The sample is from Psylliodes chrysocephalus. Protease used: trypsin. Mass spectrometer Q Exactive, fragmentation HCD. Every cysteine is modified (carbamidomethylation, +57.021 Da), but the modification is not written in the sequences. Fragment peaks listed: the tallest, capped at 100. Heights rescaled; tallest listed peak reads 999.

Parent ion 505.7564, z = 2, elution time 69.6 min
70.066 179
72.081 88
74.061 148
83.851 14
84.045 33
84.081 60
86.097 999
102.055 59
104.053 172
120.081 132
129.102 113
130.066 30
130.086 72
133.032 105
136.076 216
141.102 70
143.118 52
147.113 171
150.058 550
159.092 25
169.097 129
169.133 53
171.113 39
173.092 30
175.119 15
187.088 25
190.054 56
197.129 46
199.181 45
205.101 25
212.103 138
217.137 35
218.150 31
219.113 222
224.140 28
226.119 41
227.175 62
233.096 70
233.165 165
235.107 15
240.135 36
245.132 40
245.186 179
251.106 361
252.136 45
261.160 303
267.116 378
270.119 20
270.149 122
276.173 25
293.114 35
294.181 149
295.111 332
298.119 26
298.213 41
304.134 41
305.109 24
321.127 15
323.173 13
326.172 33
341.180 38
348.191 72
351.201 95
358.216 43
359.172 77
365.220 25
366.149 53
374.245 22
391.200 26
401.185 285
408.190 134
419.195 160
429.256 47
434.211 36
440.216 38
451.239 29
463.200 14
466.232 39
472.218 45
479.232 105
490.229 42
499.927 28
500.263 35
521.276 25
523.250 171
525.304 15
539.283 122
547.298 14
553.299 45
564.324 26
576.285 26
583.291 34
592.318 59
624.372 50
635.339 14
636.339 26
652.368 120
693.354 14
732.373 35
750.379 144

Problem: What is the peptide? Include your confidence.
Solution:
#1 YMILAPATM (near certain, 98%)

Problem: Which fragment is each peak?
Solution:
150.058,y1
251.106,y2
419.195,y4
490.229,y5
295.111,b2
408.190,b3
521.276,b4
592.318,b5
233.096,y2-18
304.134,y3-18
401.185,y4-18
472.218,y5-18
267.116,a2
564.324,a5
141.102,internal AP-28
169.097,internal AP
173.092,internal AT
199.181,internal IL-28
217.137,internal MI-28
227.175,internal IL
240.135,internal APA
245.132,internal MI
298.213,internal ILA
341.180,internal APAT
358.216,internal MIL
70.066,imm. P
74.061,imm. T
86.097,imm. L/I
104.053,imm. M
136.076,imm. Y

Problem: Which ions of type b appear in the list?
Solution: b2, b3, b4 and b5.

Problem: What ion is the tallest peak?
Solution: The peak at m/z 86.097 is assigned to imm. L/I, which represents the immonium ion of leucine or isoleucine.